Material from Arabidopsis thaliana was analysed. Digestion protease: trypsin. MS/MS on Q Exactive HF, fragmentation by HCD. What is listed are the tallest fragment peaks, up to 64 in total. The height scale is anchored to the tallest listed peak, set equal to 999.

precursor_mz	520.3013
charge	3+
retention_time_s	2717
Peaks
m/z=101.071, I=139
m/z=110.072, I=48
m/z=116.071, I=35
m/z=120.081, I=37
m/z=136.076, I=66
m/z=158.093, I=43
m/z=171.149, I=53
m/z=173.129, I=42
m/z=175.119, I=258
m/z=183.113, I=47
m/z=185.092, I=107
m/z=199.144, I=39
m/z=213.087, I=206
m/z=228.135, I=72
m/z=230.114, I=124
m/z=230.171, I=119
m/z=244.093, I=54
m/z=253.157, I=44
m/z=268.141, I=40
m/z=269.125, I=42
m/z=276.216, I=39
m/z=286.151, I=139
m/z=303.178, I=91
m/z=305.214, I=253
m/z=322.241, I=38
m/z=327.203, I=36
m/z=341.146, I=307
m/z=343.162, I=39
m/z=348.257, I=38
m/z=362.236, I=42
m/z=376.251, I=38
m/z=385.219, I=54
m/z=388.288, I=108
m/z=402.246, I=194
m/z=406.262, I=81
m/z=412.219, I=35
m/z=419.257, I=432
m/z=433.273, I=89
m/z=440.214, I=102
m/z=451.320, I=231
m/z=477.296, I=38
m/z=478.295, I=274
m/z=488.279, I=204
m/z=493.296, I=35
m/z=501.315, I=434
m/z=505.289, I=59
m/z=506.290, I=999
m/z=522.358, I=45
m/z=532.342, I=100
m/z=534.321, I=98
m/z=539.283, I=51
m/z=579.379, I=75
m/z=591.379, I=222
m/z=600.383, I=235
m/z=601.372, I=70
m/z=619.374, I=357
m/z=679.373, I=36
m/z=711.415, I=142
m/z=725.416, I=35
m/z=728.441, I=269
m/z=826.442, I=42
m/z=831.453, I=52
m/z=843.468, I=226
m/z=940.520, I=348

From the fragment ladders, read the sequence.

Precursor m/z = 520.3013, charge = 3+, neutral mass = 1557.882 Da.

Stepping through the y ions from the C-terminus, beginning from water plus a proton (19.018):
y1 175.119: +156.101 = R
y2 303.178: +128.059 = Q
y3 402.246: +99.068 = V
y4 501.315: +99.069 = V
y5 600.383: +99.068 = V
y6 728.441: +128.058 = Q
y7 843.468: +115.027 = D
y8 940.520: +97.052 = P
Remainder from the last y ion to MH+: 618.37 = residues left unassigned

b ladder, read from the N-terminal end, beginning with a proton (1.007):
b1 419.257: +418.250 = N with the terminal +304.21
b2 506.290: +87.033 = S
b3 619.374: +113.084 = L/I
b5 831.453: +212.079 = a mass that would fit D + P

Peptide matched to the spectrum: (+304.21)-NSLPDQVVVQR, computed mass 1557.880 Da. Telling L from I takes more than these masses.

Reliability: 99%
Matched peaks: immonium Q (101.071); y1-NH3 (158.093); internal-VV-CO (171.149); y1 (175.119); internal-PD-CO (185.092); internal-VV (199.144); internal-PD (213.087); internal-QV (228.135); internal-DQ (244.093); y2-NH3 (286.151); y2 (303.178); whole tag (305.214); internal-QVV (327.203); internal-PDQ (341.146); internal-DQV (343.162); y3-NH3 (385.219); y3 (402.246); b1 (419.257); internal-PDQV (440.214); a2 (478.295); b2-H2O (488.279); y4 (501.315); b2 (506.290); internal-PDQVV (539.283); a3 (591.379); y5 (600.383); b3 (619.374); y6-NH3 (711.415); y6 (728.441); y7-NH3 (826.442); b5 (831.453); y7 (843.468); y8 (940.520)